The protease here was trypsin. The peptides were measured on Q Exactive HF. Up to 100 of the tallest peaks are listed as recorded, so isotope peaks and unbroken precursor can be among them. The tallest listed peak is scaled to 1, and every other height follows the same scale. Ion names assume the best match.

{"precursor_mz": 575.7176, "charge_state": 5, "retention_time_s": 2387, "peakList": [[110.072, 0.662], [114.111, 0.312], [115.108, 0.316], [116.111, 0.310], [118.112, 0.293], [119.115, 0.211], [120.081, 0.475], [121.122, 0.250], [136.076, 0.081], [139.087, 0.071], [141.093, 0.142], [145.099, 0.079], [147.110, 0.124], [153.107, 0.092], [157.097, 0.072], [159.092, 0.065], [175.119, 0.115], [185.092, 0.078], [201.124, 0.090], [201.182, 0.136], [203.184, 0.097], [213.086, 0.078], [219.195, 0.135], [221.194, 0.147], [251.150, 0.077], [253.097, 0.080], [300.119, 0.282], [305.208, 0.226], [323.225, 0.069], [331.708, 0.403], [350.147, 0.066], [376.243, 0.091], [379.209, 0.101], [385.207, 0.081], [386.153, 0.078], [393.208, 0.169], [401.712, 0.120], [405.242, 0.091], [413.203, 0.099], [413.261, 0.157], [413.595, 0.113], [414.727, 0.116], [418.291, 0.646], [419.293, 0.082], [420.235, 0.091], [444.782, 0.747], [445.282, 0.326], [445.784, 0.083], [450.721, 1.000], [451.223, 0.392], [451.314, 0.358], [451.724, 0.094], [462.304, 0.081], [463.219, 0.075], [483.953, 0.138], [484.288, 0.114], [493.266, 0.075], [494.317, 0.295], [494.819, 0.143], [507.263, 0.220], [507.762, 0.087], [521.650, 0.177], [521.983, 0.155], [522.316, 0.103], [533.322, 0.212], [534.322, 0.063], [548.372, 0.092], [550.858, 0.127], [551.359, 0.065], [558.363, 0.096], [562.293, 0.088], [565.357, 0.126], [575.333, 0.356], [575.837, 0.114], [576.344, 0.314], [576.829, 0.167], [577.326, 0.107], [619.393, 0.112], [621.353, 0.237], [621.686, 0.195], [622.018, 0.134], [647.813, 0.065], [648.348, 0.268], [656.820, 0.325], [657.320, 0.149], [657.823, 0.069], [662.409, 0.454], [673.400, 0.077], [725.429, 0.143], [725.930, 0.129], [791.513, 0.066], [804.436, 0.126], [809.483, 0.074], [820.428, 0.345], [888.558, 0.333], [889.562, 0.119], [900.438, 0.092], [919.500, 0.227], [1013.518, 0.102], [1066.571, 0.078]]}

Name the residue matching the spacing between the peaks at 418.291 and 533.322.
Observed 115.031, residue mass 115.027, matched to aspartate (D).

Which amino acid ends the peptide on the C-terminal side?
Arginine [R].

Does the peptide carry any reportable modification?
Yes: an iTRAQ 8-plex tag on the N-terminus and an iTRAQ 8-plex tag on K19.

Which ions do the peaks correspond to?
175.119 [y1 +R]; 791.513 [y4 +PSK(itraq8)]; 888.558 [y5 +P]; 444.782 [y5++]; 494.317 [y6++ +V]; 550.858 [y7++ +L]; 619.393 [y8++ +H]; 413.261 [y8+++]; 725.429 [y10++ +PD]; 483.953 [y10+++]; 521.650 [y11+++ +L]; 621.353 [y14+++ +PSD]; 418.291 [b1 +(itraq8)-L]; 533.322 [b2 +D]; 648.348 [b3 +D]; 393.208 [b4++ +H]; 900.438 [b5 +D]; 450.721 [b5++]; 1013.518 [b6 +L]; 507.263 [b6++]; 656.820 [b9++ +PSD]; 647.813 [b9-H2O++]; 157.097 [int(PS-CO)]; 185.092 [int(PS)]; 213.086 [int(PD)]; 251.150 [int(HL)]; 300.119 [int(PSD)]; 350.147 [int(PDH)]; 413.203 [int(DLPS)]; 110.072 [imm H]; 114.111 [reporter ion]; 115.108 [reporter ion]; 116.111 [reporter ion]; 118.112 [reporter ion]; 119.115 [reporter ion]; 121.122 [reporter ion]; 413.595 [y8+++ M+1]; 419.293 [b1 M+1]; 445.282 [y5++ M+1]; 445.784 [y5++ M+2]; 451.223 [b5++ M+1]; 451.724 [b5++ M+2]; 484.288 [y10+++ M+1]; 494.819 [y6++ M+1]; 507.762 [b6++ M+1]; 521.983 [y11+++ M+1]; 522.316 [y11+++ M+2]; 534.322 [b2 M+1]; 551.359 [y7++ M+1]; 621.686 [y14+++ M+1]; 622.018 [y14+++ M+2]; 657.320 [b9++ M+1]; 657.823 [b9++ M+2]; 725.930 [y10++ M+1]; 889.562 [y5 M+1]

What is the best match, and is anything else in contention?
(itraq8)-LDDHDLPSDLPDHLVPPSK(itraq8)R
Confidence: 0.99

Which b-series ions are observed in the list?
b1, b2, b3, b4, b5, b6 and b9.

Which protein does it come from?
EH domain-containing protein 1 (C7M84_003308, A0A3R7N5R2), residues 491 to 510.

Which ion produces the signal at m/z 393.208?
m/z 393.208 corresponds to b4++, i.e. the first 4 residues (LDDH), charge 2+.